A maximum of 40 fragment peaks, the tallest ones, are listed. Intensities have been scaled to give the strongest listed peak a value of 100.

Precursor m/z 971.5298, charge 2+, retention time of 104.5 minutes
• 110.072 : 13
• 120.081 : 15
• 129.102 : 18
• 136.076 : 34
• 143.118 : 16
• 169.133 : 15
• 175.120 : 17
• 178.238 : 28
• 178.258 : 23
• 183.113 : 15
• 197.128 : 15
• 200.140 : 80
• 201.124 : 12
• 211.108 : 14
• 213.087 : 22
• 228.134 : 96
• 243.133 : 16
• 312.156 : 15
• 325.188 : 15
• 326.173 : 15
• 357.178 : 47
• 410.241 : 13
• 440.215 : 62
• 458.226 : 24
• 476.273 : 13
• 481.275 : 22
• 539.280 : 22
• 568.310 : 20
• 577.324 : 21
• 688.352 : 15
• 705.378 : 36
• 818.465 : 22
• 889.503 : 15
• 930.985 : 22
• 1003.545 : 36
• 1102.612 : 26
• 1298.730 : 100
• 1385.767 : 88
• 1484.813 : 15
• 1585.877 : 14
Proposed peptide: NLETVSPVVNAIQTLESK
Confidence in the match: 0.99
Alternatives: none in contention
Modified residues: none
Chemical formula: C84H144N22O30
Theoretical neutral mass: 1941.0419 Da
Precursor error: +1.6 ppm
Explained intensity: 76%
Bonds covered: 12 of 17
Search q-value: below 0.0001
Protein match: AAA+ ATPase domain-containing protein (Moth_0638, Q2RKS3)
Organism: Moorella thermoacetica
Precursor neutral mass: 1941.045 Da
Peaks accounted for: y1-H2O = 129.102, int(PV-CO) = 169.133, int(TV-H2O) = 183.113, int(PV) = 197.128, a2 = 200.140, int(TV) = 201.124, b2-NH3 = 211.108, b2 = 228.134, int(LE) = 243.133, b3 = 357.178, int(PVVN) = 410.241, b4-H2O = 440.215, b4 = 458.226, y4 = 476.273, int(PVVNA) = 481.275, b5-H2O = 539.280, y5 = 577.324, y6-NH3 = 688.352, y6 = 705.378, y7 = 818.465, y8 = 889.503, y9 = 1003.545, y10 = 1102.612, y12 = 1298.730, y13 = 1385.767, y15 = 1585.877

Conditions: Organism of origin: Moorella thermoacetica ATCC 39073. Sample details: strain: ATCC 39073. The proteins had been digested by trypsin. The peptide ions were fragmented by HCD; the mass spectrometer was Orbitrap Fusion Lumos.